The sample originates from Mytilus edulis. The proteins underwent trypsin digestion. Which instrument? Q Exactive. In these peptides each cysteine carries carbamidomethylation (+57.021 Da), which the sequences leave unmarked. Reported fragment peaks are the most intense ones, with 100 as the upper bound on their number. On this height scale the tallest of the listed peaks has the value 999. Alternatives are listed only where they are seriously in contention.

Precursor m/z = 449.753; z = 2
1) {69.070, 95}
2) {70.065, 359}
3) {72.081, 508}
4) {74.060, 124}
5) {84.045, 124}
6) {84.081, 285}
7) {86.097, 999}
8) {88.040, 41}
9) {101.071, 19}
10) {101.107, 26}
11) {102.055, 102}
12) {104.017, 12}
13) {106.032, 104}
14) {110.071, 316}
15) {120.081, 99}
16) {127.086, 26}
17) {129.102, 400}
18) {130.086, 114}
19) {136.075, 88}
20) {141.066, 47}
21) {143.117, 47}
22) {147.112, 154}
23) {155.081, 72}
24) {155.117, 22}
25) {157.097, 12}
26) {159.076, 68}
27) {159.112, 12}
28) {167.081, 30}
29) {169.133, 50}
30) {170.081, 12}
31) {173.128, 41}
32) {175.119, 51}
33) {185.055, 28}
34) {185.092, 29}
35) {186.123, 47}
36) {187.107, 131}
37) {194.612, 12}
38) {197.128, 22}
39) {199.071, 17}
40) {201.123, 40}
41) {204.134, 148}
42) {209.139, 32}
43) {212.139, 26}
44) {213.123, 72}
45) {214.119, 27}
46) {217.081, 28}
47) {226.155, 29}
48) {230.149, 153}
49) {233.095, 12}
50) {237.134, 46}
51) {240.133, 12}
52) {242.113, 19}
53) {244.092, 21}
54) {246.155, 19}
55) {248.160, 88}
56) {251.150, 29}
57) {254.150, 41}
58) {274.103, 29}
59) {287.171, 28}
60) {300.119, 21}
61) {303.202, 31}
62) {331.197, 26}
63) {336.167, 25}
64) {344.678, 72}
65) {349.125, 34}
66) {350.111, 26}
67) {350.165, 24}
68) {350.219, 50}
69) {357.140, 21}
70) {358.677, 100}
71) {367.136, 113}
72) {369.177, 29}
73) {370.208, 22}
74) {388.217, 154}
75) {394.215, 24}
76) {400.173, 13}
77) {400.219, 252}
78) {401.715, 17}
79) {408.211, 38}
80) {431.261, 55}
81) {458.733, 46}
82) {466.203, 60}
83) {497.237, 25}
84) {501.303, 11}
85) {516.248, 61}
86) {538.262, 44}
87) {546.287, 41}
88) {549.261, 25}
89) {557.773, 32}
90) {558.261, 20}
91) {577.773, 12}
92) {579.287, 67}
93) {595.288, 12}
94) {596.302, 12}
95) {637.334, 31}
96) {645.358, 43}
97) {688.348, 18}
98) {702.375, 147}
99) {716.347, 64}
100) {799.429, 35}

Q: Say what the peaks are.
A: 70.07 imm(P); 72.08 imm(V); 84.08 imm(K-NH3); 88.04 imm(D); 101.11 imm(K); 129.10 y1-H2O; 130.09 y1-NH3; 147.11 y1; 169.13 a2; 186.12 y2-H2O; 187.11 y2-NH3; 197.13 b2; 204.13 y2; 226.16 a3; 244.09 int(DGA); 254.15 b3; 303.20 y3; 369.18 int(PGVD); 400.22 y9(2+); 431.26 y5; 497.24 int(PGVDGA); 546.29 y6; 596.30 b7; 645.36 y7; 702.38 y8; 799.43 y9

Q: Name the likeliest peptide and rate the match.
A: VPGVDGAVGK (0.99)

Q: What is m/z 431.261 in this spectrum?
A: The peak at m/z 431.261 comes from y5, that is, the last 5 residues (GAVGK), charge 1+.

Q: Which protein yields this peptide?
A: RAB27A (MEDL_12951, A0A8S3QU58), residues 93 to 102.